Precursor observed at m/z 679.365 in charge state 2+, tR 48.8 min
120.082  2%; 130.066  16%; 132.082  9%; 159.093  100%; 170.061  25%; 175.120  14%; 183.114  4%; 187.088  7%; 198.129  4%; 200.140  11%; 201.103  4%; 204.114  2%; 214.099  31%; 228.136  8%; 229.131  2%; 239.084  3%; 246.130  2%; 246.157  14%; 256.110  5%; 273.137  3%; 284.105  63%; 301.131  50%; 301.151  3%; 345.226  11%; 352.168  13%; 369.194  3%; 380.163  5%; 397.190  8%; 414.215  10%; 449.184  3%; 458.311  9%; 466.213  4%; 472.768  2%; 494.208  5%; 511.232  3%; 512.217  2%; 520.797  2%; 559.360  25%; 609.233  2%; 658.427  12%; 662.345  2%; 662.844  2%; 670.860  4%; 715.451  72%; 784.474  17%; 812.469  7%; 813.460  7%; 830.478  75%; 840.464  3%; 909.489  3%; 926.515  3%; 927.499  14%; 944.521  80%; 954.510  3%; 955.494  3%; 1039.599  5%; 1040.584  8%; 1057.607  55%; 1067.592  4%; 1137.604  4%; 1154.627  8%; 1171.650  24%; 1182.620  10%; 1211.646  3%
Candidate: WNLNN(deam)GVTLVAR, 99%
Mods: deamidation on N5 | Theoretical neutral mass: 1356.7150 Da | Explained intensity: 77% | Bonds covered: 11 of 11 | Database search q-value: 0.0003 | Taxon: Trichoplusia ni | Order not fixed by the main ion series: none
Annotation: 159.09 (imm W), 175.12 (y1), 200.14 (internal NL-CO), 228.14 (internal NL), 229.13 (y2-NH3), 246.16 (y2), 273.14 (a2), 284.11 (b2-NH3), 301.13 (b2), 345.23 (y3), 397.19 (b3-NH3), 414.22 (b3), 458.31 (y4), 472.77 (y9 2+), 511.23 (b4-NH3), 520.80 (y10-NH3 2+), 559.36 (y5), 658.43 (y6), 670.86 (p-NH3 2+), 715.45 (y7), 812.47 (y8-H2O), 830.48 (y8), 926.52 (y9-H2O), 927.50 (y9-NH3), 944.52 (y9), 1039.60 (y10-H2O), 1040.58 (y10-NH3), 1057.61 (y10), 1154.63 (y11-NH3), 1171.65 (y11)

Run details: The biological source of the sample is Trichoplusia ni. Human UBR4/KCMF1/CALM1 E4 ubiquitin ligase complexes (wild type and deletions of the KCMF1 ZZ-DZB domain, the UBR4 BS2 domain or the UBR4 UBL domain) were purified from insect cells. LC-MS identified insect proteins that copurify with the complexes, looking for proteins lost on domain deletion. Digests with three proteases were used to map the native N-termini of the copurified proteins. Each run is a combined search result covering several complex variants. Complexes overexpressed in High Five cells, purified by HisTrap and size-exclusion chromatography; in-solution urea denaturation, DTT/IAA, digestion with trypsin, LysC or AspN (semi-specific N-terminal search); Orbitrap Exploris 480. Sample details: strain: High Five cells; material: purified recombinant human UBR4/KCMF1/CALM1 complex with copurified insect proteins; extract: HisTrap affinity and size-exclusion purification. Proteins were digested with trypsin. Fragmentation was carried out by HCD, with Orbitrap Exploris 480 as the instrument.